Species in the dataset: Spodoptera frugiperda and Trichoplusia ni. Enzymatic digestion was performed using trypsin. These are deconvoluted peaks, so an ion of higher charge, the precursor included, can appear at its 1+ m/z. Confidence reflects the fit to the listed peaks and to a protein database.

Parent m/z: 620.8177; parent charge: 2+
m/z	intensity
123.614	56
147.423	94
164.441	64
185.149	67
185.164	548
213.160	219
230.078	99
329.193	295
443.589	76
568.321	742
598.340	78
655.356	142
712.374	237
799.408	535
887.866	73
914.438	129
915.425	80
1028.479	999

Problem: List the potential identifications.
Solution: LVNDSGSPAAPGR (99%)

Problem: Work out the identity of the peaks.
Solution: 185.164 is a2; 213.160 is b2; 230.078 is ND internal; 329.193 is y3; 568.321 is y6; 655.356 is y7; 712.374 is y8; 799.408 is y9; 914.438 is y10; 1028.479 is y11

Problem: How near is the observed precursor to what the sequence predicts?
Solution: Computed m/z 620.8177, giving +0.1 ppm error.

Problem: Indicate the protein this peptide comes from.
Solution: Transmembrane protein 179 (LOC113504770, A0A7E5WQH8, Trichoplusia ni), residues 207 to 219.